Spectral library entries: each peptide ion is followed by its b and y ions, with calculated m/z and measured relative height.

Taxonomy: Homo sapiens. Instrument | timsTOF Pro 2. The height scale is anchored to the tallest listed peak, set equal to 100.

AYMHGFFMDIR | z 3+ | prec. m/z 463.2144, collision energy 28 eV
288.2030	95	y2
341.1731	54	y5++
403.2299	36	y3
503.2071	37	b4
511.7475	60	y8++
534.2704	85	y4
560.2286	39	b5
681.3389	100	y5
707.2970	61	b6
828.4073	62	y6
854.3654	38	b7
885.4287	31	y7
1022.4877	37	y8

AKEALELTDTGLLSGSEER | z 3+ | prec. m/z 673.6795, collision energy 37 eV
304.1616	25	y2
329.1819	5	b3
400.2191	26	b4
486.2558	23	b9++
513.3031	15	b5
520.2361	14	y4
565.2904	22	b11++
577.2576	40	y5
582.2806	12	y11++
642.3457	29	b6
664.2897	100	y6
678.3745	17	b13++
689.3464	16	y13++
755.4298	18	b7
777.3737	41	y7
858.4385	17	b17++
890.4578	23	y8
947.4792	11	y9
971.5044	12	b9
1048.5270	13	y10
1072.5521	6	b10
1129.5735	10	b11
1242.6576	19	b12
1355.7417	2	b13

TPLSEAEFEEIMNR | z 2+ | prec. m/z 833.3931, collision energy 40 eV
289.1619	88	y2
312.1918	100	b3
399.2238	44	b4
420.2024	53	y3
528.2664	98	b5
533.2864	73	y4
599.3035	65	b6
662.3290	70	y5
728.3461	44	b7
791.3716	46	y6
875.4146	89	b8
938.4400	77	y7
1004.4571	17	b9
1067.4827	58	y8
1133.4998	51	b10
1138.5198	63	y9
1246.5837	67	b11
1267.5624	40	y10
1354.5944	39	y11
1467.6785	8	y12

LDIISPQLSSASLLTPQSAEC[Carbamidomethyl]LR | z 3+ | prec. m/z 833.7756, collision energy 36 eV
342.2024	46	b3
432.2056	39	y7++
455.2864	64	b4
480.7320	100	y8++
531.2559	42	y9++
542.3184	33	b5
577.2762	58	y4
648.3134	29	y5
735.3454	24	y6
767.4298	25	b7
880.5139	30	b8
960.4567	43	y8
967.5459	20	b9
979.5042	37	y18++
1023.0202	46	y19++
1054.5779	67	b10
1061.5044	50	y9
1125.6150	31	b11
1174.5885	19	y10
1212.6471	17	b12

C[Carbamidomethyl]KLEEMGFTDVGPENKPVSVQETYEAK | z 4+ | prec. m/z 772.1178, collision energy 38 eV
218.1499	28	y2
289.1329	33	b2
347.1925	37	y3
424.6857	36	b7++
484.2402	35	y8++
498.2199	28	b8++
531.2595	8	b4
548.7437	86	b9++
606.2572	81	b10++
611.3035	20	y5
625.8168	29	y11++
655.7914	43	b11++
660.3021	49	b5
740.3461	55	y6
746.8857	33	y13++
791.3427	34	b6
811.4070	31	y14++
848.3641	61	b7
854.3713	34	b15++
859.9334	46	y15++
868.4047	37	y7
888.4442	100	y16++
937.9783	36	y17++
967.4731	26	y8
995.4325	19	b8
995.4918	31	y18++
1016.4794	47	b18++
1046.0156	15	y19++
1054.5051	27	y9
1059.9954	28	b19++
1096.4802	30	b9
1119.5499	41	y20++
1148.0605	20	y21++
1211.5071	24	b10
1250.6263	9	y11
1310.5756	20	b11
1367.5970	15	b12
1492.7642	19	y13

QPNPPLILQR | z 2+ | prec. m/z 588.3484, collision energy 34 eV
416.2616	100	y3
529.3456	89	y4
739.4825	59	y6
836.5353	59	y7
950.5782	15	y8

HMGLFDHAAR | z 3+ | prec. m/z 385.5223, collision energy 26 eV
227.6297	37	y4++
246.1561	32	y2
269.1067	50	b2
285.1432	38	y5++
317.1932	45	y3
326.1281	31	b3
351.1574	3	b6++
358.6774	45	y6++
415.2194	44	y7++
419.6869	73	b7++
439.2122	27	b4
443.7301	44	y8++
454.2521	37	y4
569.2791	100	y5
586.2806	17	b5
701.3076	39	b6
716.3475	97	y6
829.4315	24	y7
886.4530	23	y8
909.4036	3	b8

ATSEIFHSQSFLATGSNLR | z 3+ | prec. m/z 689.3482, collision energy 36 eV
288.2030	13	y2
324.1772	25	y6++
389.1667	16	b4
402.2459	17	y3
437.2087	2	b8++
489.2780	9	y4
501.2380	17	b9++
502.2508	16	b5
544.7540	27	b10++
546.2994	79	y5
618.2882	18	b11++
647.3471	100	y6
649.3192	2	b6
709.3628	19	y13++
710.3488	21	b13++
718.3842	91	y7
760.8726	19	b14++
782.8970	20	y14++
786.3781	14	b7
789.3834	9	b15++
831.4683	21	y8
839.4390	20	y15++
873.4101	20	b8
903.9603	27	y16++
947.4763	35	y17++
978.5367	11	y9
998.0002	21	y18++
1001.4687	2	b9
1065.5687	10	y10
1088.5007	8	b10
1193.6273	9	y11
1235.5691	42	b11
1280.6593	12	y12
1348.6532	17	b12

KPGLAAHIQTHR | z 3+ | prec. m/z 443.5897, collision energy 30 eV
312.1779	59	y2
338.2005	43	b7++
396.2172	60	y6++
413.2256	33	y3
431.7357	45	y7++
467.2543	27	y8++
467.2976	20	b5
509.2956	48	b10++
523.7963	25	y9++
538.3348	27	b6
541.2841	100	y4
552.3071	22	y10++
600.8334	85	y11++
654.3682	82	y5
675.3937	22	b7
788.4777	12	b8
791.4271	54	y6
862.4642	86	y7
933.5013	39	y8
1017.5840	14	b10
1046.5854	48	y9
1103.6068	20	y10

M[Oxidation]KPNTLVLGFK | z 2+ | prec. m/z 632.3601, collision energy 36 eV
276.1376	63	b2
294.1812	74	y2
351.2027	94	y3
464.2867	41	y4
563.3552	96	y5
588.2810	67	b5
676.4392	79	y6
701.3651	66	b6
777.4869	80	y7
800.4335	68	b7
891.5298	44	y8
913.5176	33	b8
970.5390	100	b9
988.5826	41	y9
1117.6074	57	b10

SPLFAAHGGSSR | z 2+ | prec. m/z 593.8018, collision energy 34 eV
298.1761	20	b3
445.2445	41	b4
463.2259	62	y5
516.2817	25	b5
587.3188	30	b6
600.2849	93	y6
671.3220	70	y7
724.3777	67	b7
742.3591	100	y8
781.3992	43	b8
889.4275	87	y9
1002.5115	22	y10
1012.4847	10	b11
1099.5643	31	y11